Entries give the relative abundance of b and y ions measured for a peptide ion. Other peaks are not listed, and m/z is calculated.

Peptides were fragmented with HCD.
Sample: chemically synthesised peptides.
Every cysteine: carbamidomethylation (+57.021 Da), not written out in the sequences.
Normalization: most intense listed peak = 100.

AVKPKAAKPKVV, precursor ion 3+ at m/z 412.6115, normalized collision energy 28
1) 118.086 | 25 <y1>
2) 171.113 | 17 <b2>
3) 217.155 | 12 <y2>
4) 298.200 | 10 <b6 2+>
5) 356.739 | 6 <y7 2+>
6) 397.766 | 9 <b8 2+>
7) 442.302 | 26 <y4>
8) 469.313 | 51 <y9 2+>
9) 510.340 | 19 <b10 2+>
10) 524.355 | 18 <b5>
11) 533.361 | 100 <y10 2+>
12) 559.874 | 18 <b11 2+>
13) 570.397 | 5 <y5>
14) 582.895 | 8 <y11 2+>
15) 595.393 | 7 <b6>
16) 641.434 | 6 <y6>
17) 666.430 | 3 <b7>
18) 712.472 | 10 <y7>
19) 840.567 | 4 <y8>
20) 937.619 | 9 <y9>

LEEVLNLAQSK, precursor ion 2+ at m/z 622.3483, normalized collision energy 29
1) 147.113 | 31 <y1>
2) 234.145 | 25 <y2>
3) 243.134 | 100 <b2>
4) 362.203 | 17 <y3>
5) 372.177 | 62 <b3>
6) 433.241 | 36 <y4>
7) 471.245 | 36 <b4>
8) 546.325 | 25 <y5>
9) 584.329 | 5 <b5>
10) 660.367 | 65 <y6>
11) 773.452 | 77 <y7>
12) 872.520 | 41 <y8>
13) 1001.563 | 78 <y9>
14) 1130.605 | 15 <y10>

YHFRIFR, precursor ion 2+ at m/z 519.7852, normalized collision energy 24
1) 175.119 | 100 <y1>
2) 301.130 | 75 <b2>
3) 322.187 | 8 <y2>
4) 369.724 | 12 <y5 2+>
5) 432.729 | 5 <b6 2+>
6) 435.271 | 16 <y3>
7) 438.254 | 27 <y6 2+>
8) 448.198 | 13 <b3>
9) 604.299 | 11 <b4>
10) 717.383 | 8 <b5>
11) 738.441 | 20 <y5>
12) 864.452 | 70 <b6>

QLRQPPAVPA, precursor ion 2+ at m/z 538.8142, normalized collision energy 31
1) 187.108 | 100 <y2>
2) 286.176 | 2 <y3>
3) 312.185 | 3 <b5 2+>
4) 360.711 | 3 <b6 2+>
5) 396.230 | 5 <b7 2+>
6) 398.251 | 1 <b3>
7) 445.764 | 2 <b8 2+>
8) 526.310 | 4 <b4>
9) 791.452 | 21 <b7>
10) 835.478 | 1 <y8>
11) 890.521 | 73 <b8>

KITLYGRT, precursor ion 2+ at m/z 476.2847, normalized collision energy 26
1) 120.066 | 1 <y1>
2) 242.186 | 11 <b2>
3) 276.167 | 1 <y2>
4) 333.188 | 6 <y3>
5) 343.234 | 3 <b3>
6) 355.695 | 1 <y6 2+>
7) 412.237 | 1 <y7 2+>
8) 416.756 | 3 <b7 2+>
9) 456.318 | 3 <b4>
10) 496.251 | 17 <y4>
11) 609.336 | 15 <y5>
12) 619.381 | 1 <b5>
13) 710.383 | 100 <y6>
14) 823.467 | 34 <y7>

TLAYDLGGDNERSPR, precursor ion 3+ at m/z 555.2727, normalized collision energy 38
1) 175.119 | 39 <y1>
2) 215.139 | 55 <b2>
3) 258.156 | 5 <y4 2+>
4) 272.172 | 10 <y2>
5) 286.176 | 10 <b3>
6) 359.204 | 9 <y3>
7) 379.699 | 37 <y6 2+>
8) 465.723 | 4 <y8 2+>
9) 494.234 | 26 <y9 2+>
10) 515.305 | 6 <y4>
11) 550.776 | 100 <y10 2+>
12) 608.289 | 35 <y11 2+>
13) 689.821 | 40 <y12 2+>
14) 725.339 | 96 <y13 2+>
15) 758.390 | 5 <y6>
16) 781.882 | 5 <y14 2+>
17) 987.460 | 2 <y9>

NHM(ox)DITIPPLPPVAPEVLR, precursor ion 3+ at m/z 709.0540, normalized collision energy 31
1) 175.119 | 3 <y1>
2) 252.109 | 3 <b2>
3) 288.203 | 1 <y2>
4) 307.187 | 2 <y5 2+>
5) 387.271 | 2 <y3>
6) 399.145 | 1 <b3>
7) 421.197 | 1 <b7 2+>
8) 440.766 | 13 <y8 2+>
9) 469.724 | 4 <b8 2+>
10) 489.293 | 100 <y9 2+>
11) 514.171 | 3 <b4>
12) 518.250 | 2 <b9 2+>
13) 613.367 | 9 <y5>
14) 627.255 | 8 <b5>
15) 642.887 | 33 <y12 2+>
16) 684.404 | 9 <y6>
17) 728.303 | 10 <b6>
18) 783.472 | 6 <y7>
19) 841.387 | 24 <b7>
20) 880.525 | 29 <y8>
21) 977.578 | 45 <y9>
22) 1090.662 | 2 <y10>
23) 1148.577 | 3 <b10>
24) 1187.715 | 7 <y11>
25) 1284.767 | 2 <y12>

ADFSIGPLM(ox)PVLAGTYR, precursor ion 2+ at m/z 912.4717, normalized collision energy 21
1) 334.140 | 5 <b3>
2) 338.182 | 6 <y2>
3) 421.172 | 13 <b4>
4) 496.251 | 14 <y4>
5) 534.256 | 19 <b5>
6) 567.289 | 14 <y5>
7) 591.277 | 11 <b6>
8) 617.337 | 34 <y11 2+>
9) 645.847 | 76 <y12 2+>
10) 680.373 | 8 <y6>
11) 702.389 | 30 <y13 2+>
12) 745.905 | 18 <y14 2+>
13) 819.440 | 11 <y15 2+>
14) 876.494 | 57 <y8>
15) 948.450 | 22 <b9>
16) 1023.529 | 15 <y9>
17) 1144.571 | 5 <b11>
18) 1233.666 | 51 <y11>
19) 1290.688 | 100 <y12>

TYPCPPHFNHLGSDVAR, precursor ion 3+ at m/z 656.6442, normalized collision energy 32
1) 175.119 | 6 <y1>
2) 246.156 | 1 <y2>
3) 265.118 | 4 <b2>
4) 345.224 | 7 <y3>
5) 427.728 | 1 <y8 2+>
6) 460.251 | 1 <y4>
7) 484.749 | 1 <y9 2+>
8) 547.283 | 1 <y5>
9) 558.283 | 2 <y10 2+>
10) 604.305 | 12 <y6>
11) 626.813 | 19 <y11 2+>
12) 675.339 | 15 <y12 2+>
13) 717.389 | 6 <y7>
14) 723.865 | 100 <y13 2+>
15) 803.881 | 7 <y14 2+>
16) 852.407 | 13 <y15 2+>
17) 854.448 | 2 <y8>
18) 968.491 | 5 <y9>
19) 1115.559 | 4 <y10>
20) 1252.618 | 2 <y11>
21) 1349.671 | 3 <y12>
22) 1446.724 | 3 <y13>

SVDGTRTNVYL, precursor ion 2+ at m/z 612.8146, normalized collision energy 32
1) 132.102 | 10 <y1>
2) 187.108 | 21 <b2>
3) 295.165 | 40 <y2>
4) 302.135 | 4 <b3>
5) 416.201 | 6 <b8 2+>
6) 465.736 | 7 <b9 2+>
7) 616.305 | 3 <b6>
8) 717.353 | 2 <b7>
9) 765.425 | 3 <y6>
10) 831.396 | 35 <b8>
11) 866.473 | 3 <y7>
12) 923.495 | 20 <y8>
13) 930.464 | 100 <b9>
14) 1038.521 | 63 <y9>
15) 1093.527 | 17 <b10>